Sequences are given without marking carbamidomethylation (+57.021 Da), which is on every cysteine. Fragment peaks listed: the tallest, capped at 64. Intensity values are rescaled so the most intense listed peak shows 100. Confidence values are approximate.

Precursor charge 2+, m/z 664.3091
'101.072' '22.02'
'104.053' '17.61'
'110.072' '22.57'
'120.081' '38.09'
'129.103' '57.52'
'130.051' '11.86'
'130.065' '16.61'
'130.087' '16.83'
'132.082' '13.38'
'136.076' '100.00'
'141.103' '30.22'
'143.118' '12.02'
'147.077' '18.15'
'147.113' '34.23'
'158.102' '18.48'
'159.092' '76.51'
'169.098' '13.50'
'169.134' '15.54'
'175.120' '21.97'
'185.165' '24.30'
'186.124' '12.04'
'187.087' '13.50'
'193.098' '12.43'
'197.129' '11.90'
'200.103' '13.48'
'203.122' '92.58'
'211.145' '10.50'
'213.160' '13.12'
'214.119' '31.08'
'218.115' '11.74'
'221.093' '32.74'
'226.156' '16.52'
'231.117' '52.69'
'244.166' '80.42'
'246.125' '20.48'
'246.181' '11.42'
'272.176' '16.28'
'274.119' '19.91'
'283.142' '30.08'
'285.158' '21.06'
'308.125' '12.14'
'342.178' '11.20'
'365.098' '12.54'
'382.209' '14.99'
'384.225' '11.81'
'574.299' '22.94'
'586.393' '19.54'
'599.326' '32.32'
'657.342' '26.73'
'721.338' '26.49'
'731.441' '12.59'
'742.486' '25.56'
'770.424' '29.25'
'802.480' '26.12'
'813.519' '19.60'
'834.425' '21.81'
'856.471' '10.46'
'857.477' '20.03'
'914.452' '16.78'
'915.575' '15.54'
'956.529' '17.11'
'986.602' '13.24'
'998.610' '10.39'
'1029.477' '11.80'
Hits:
  YGSWLM[+15.9949]GCLPK 99%
Molecular formula: C60H90N14O16S2 | Monoisotopic mass: 1326.6101 Da | Precursor error: -4.8 ppm | Matched intensity: 39% | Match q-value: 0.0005 | Species: Neurospora crassa | Measured neutral mass: 1326.604 Da | Stretches of unproven order: Y1-G2, G7-L9
Peak annotations: imm M 104.05; y1-18 129.10; y1-17 130.09; imm Y 136.08; y1 147.11; imm W 159.09; a2 193.10; b2 221.09; y2-18 226.16; y2 244.17; b3 308.13; int M[+15.9949]GC 365.10; y5 574.30; y6-64 657.34; y6 721.34; y7-64 770.42; y7 834.43

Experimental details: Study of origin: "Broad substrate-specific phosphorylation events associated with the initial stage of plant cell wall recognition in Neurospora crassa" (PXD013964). The sample under study is from Neurospora crassa. Sample conditions: strain: FGSC 2489; genotype: wild type; medium: Vogel's salts, pre-grown on 2% sucrose; treatment: D-xylose; dose: 2 mM; time: 2 minute. Digest: trypsin. Which instrument? Q Exactive.